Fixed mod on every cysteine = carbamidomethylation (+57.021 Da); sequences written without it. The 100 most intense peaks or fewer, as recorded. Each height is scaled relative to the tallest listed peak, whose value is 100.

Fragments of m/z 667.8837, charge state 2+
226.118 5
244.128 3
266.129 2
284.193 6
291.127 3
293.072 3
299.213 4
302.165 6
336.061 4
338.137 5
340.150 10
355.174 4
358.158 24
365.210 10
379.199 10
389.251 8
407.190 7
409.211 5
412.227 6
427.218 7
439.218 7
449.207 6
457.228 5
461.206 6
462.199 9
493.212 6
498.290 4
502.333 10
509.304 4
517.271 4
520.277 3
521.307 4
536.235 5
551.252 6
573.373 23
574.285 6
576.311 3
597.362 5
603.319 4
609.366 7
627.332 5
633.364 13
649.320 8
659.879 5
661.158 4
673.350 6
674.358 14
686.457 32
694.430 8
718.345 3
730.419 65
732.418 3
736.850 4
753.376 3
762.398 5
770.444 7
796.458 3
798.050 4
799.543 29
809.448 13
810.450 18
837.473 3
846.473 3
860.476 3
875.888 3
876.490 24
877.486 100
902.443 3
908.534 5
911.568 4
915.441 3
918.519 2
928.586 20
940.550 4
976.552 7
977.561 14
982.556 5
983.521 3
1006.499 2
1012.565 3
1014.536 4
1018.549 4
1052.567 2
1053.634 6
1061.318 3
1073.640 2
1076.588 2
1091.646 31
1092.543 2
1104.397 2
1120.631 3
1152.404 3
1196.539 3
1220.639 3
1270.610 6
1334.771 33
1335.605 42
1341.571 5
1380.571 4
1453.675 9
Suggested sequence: DKYELLALTIR
Match probability: 90%
Elemental formula: C61H103N15O18; Monoisotopic mass: 1333.7606 Da; Mass error: -5.8 ppm; Explained intensity: 26%; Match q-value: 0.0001; Taxon: Homo sapiens; Stretches of unproven order: D1-K2, T9-R11
Peak labels:
b2-H2O 226.118
b2 244.128
a3 379.199
y3 389.251
b3 407.190
y4 502.333
b4 536.235
y5 573.373
b5 649.320
y6 686.457
b6 762.398
y7 799.543
y8-NH3 911.568
y8 928.586
y9-H2O 1073.640
y9 1091.646
prec 1334.771

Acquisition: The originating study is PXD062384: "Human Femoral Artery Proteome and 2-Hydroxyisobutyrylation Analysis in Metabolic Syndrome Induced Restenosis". organism=Homo sapiens. The study examines how metabolic syndrome relates to restenosis after stenting in peripheral arterial disease, profiling the proteome and lysine 2-hydroxyisobutyrylation (Khib) in human femoral artery tissue. Whole-proteome and Khib-modified peptide analyses were performed on restenotic vessels from patients with and without metabolic syndrome. Proteolysis: trypsin. Which instrument? timsTOF Pro. Where isotope peaks gave a fragment's charge, it was converted to its singly charged m/z.